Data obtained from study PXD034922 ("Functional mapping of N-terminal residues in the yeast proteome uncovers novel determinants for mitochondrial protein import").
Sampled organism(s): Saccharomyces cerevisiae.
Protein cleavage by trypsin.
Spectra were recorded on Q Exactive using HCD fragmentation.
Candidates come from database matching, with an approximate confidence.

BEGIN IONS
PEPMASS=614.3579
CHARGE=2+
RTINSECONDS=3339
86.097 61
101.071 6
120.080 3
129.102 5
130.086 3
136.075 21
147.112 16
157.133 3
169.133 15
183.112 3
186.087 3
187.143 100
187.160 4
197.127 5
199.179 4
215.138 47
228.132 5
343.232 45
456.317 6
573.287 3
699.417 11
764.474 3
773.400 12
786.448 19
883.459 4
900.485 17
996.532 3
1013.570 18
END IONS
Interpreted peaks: 147.112 -> y1 | 343.232 -> y3 | 456.317 -> y4 | 699.417 -> y6 | 786.448 -> y7 | 900.485 -> y8 | 1013.570 -> y9 | 215.138 -> b2 | 129.102 -> y1-H2O | 130.086 -> y1-NH3 | 883.459 -> y8-NH3 | 197.127 -> b2-H2O | 187.143 -> a2 | 228.132 -> internal-LN | 86.097 -> Imm-L/I
Interpretation: TLLNSGWLPVK - 99%
Molecular formula: C58H94N14O15 | Calculated mass: 1226.7023 Da | Error: -0.9 ppm | Protein match: eIF-2-alpha kinase GCN2 (GCN2, P15442) | Position in protein: 974-984 | Protein's organism: Saccharomyces cerevisiae | Order not fixed by the main ion series: T1-L2, G6-W7, P9-V10